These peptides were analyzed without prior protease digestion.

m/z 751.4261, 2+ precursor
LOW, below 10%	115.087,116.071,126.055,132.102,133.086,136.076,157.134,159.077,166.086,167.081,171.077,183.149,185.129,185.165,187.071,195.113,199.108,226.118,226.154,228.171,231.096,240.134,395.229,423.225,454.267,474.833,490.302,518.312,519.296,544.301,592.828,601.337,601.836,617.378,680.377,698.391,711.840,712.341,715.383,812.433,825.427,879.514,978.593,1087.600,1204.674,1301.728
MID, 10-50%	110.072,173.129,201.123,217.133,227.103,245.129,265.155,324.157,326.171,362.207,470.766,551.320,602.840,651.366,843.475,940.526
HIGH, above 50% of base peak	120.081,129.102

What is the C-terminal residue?
Valine, symbol V.

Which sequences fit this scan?
1) SIPPEVKFNKPFV: 99%

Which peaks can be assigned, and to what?
y2 = 265.16, y3 = 362.21, y4 = 490.30, y7 = 879.51, y10 = 1204.67, y10^2+ = 602.84, y11 = 1301.73, y11^2+ = 651.37, b2 = 201.12, b4 = 395.23, a2 = 173.13, int PPE = 324.16, int PEV = 326.17, int PPEV = 423.23, int PEVK = 454.27, int KFNK = 518.31, int PPEVK = 551.32, int PEVKF = 601.34, int PPEVKF = 698.39, int PEVKFN = 715.38, immonium F = 120.08

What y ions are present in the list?
y2, y3, y4, y7, y10 and y11.